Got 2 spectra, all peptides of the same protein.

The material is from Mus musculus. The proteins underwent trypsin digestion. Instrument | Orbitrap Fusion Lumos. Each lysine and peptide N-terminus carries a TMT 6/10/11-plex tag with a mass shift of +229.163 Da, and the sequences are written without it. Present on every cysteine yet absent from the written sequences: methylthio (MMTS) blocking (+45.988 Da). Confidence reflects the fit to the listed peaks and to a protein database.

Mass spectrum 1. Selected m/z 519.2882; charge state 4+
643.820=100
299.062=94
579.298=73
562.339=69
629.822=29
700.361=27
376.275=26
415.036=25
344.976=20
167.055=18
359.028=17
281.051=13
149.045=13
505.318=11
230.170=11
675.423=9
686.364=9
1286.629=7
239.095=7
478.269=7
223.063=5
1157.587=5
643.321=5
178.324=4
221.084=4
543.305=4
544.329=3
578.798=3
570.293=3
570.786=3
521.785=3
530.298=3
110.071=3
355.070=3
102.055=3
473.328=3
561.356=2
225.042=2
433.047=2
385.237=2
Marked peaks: 102.055 Imm-E, 110.071 Imm-H, 230.170 cleaved tag, 376.275 y1, 385.237 b4^2, 478.269 b6^2, 505.318 y2, 521.785 b7^2, 544.329 y3-H2O, 562.339 y3, 570.293 b8-H2O^2, 570.786 b8-NH3^2, 579.298 b8^2, 643.820 b9^2, 675.423 y4, 700.361 b10^2, 1157.587 b8, 1286.629 b9
Interpretation: RHVFGESDELIGQ(deam)K (99%)

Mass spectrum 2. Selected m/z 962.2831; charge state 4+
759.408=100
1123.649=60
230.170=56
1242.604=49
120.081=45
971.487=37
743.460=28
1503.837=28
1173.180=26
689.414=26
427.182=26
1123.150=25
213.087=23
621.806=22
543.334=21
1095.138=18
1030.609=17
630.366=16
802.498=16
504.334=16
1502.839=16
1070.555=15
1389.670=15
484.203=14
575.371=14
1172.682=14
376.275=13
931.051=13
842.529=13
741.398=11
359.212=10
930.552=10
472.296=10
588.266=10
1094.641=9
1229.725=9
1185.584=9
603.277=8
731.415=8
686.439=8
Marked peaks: 120.081 Imm-F, 213.087 internal-PD, 230.170 cleaved tag, 359.212 b1, 427.182 internal-PDVD, 472.296 b2, 484.203 internal-PDVDG, 504.334 y2, 543.334 b3, 575.371 y3, 588.266 internal-PEFVD, 630.366 b4, 689.414 y4, 731.415 a5, 741.398 b5-H2O, 759.408 b5, 802.498 y5, 930.552 y12^2, 931.051 y12^2+i, 971.487 b7, 1030.609 y7, 1070.555 b8, 1094.641 y16^2, 1095.138 y16^2+i, 1123.150 y17^2, 1123.649 y17^2+i, 1172.682 y18^2, 1173.180 y18^2+i, 1185.584 b9, 1242.604 b10, 1389.670 b11, 1502.839 y11, 1503.837 y11+i
Interpretation: ELASQ(deam)PDVDGFLVGGASLKPEFVDIINAKQ (99%)

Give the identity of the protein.
Triosephosphate isomerase (Tpi1, P17751).

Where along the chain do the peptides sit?
RHVFGESDELIGQK (100-113), ELASQPDVDGFLVGGASLKPEFVDIINAKQ (220-249).

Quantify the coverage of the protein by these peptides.
18% of the protein: 44 of 249 residues.